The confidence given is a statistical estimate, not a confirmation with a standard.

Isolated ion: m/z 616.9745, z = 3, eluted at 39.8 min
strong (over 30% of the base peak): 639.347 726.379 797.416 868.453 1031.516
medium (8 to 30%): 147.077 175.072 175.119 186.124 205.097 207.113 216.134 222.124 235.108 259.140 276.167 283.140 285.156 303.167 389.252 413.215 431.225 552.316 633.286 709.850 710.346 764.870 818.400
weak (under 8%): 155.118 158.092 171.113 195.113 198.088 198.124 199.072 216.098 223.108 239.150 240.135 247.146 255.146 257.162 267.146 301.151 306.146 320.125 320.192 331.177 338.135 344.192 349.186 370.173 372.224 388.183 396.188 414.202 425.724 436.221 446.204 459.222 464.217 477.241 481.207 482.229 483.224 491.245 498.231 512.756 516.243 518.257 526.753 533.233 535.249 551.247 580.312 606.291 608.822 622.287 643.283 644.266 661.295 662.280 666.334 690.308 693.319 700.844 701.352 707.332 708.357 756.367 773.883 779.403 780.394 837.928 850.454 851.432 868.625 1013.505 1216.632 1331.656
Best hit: SSKQSN(deam)GKYAASSYLTR
Match confidence: confident
Monoisotopic mass: 1847.9014 Da | Precursor error: +0.2 ppm | Precursor neutral mass: 1847.902 Da | Residues the ladder does not order: none
Interpreted peaks: 175.119: y1, 276.167: y2, 389.252: y3, 552.316: y4, 639.347: y5, 726.379: y6, 797.416: y7, 868.453: y8, 1031.516: y9, 580.312: y10 2+, 1216.632: y11, 608.822: y11 2+, 1331.656: y12, 666.334: y12 2+, 709.850: y13 2+, 773.883: y14 2+, 837.928: y15 2+, 175.072: b2, 303.167: b3, 431.225: b4, 518.257: b5, 633.286: b6, 690.308: b7, 818.400: b8, 526.753: b10 2+, 158.092: y1-NH3, 259.140: y2-NH3, 372.224: y3-NH3, 186.124: y3-H2O 2+, 779.403: y7-H2O, 780.394: y7-NH3, 851.432: y8-NH3, 425.724: y8-H2O 2+, 1013.505: y9-H2O, 700.844: y13-H2O 2+, 764.870: y14-H2O 2+, 285.156: b3-H2O, 413.215: b4-H2O, 414.202: b4-NH3, 207.113: b4-H2O 2+, 482.229: b9-H2O 2+, 147.077: a2, 198.088: int(QS-H2O), 198.124: int(SK-H2O), 216.098: int(QS), 216.134: int(SK), 235.108: int(YA), 257.162: int(KQ), 301.151: int(N(deam)GK), 306.146: int(YAA), 320.125: int(SSY-H2O), 338.135: int(SSY), 344.192: int(SKQ), 349.186: int(GKY), 388.183: int(SN(deam)GK), 459.222: int(KQSN(deam)), 464.217: int(N(deam)GKY), 701.352: y13-H2O 2+ M+1, 710.346: y13 2+ M+1

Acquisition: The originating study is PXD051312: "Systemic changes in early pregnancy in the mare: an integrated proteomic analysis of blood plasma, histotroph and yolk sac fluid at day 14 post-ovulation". The sample was sourced from Equus caballus. Enzymatic digestion was performed using trypsin. The fragmentation method was HCD.